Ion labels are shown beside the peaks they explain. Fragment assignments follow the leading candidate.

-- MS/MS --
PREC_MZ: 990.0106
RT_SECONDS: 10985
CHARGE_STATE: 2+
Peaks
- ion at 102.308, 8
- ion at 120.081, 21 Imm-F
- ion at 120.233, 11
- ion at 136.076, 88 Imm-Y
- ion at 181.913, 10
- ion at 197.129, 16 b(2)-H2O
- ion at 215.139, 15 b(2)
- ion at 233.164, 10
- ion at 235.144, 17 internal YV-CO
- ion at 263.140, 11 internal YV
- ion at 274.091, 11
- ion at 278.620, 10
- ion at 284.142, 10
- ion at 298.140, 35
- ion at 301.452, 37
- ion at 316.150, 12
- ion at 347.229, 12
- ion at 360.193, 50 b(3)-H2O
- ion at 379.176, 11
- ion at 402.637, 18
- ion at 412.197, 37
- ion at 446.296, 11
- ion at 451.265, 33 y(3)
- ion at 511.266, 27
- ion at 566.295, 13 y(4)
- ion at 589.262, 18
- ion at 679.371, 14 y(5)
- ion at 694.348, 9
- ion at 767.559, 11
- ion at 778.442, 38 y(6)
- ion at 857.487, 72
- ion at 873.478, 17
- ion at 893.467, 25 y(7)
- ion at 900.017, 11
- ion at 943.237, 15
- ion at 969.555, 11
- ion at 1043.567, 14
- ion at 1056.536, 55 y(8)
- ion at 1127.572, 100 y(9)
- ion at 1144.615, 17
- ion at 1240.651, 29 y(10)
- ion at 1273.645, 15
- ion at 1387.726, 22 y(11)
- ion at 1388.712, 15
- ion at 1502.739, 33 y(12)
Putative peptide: LTYVDFLAYDVLDLYR (high)
Modified residues: none
Formula: C95H139N19O27
Theoretical neutral mass: 1978.0088 Da
Error: -1.1 ppm
Cleavages seen: 11 of 15
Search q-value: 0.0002
Measured neutral mass: 1978.007 Da

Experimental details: Taxonomy: Sus scrofa domesticus. Protein digestion was performed with trypsin. Which instrument and fragmentation? Q Exactive HF and HCD.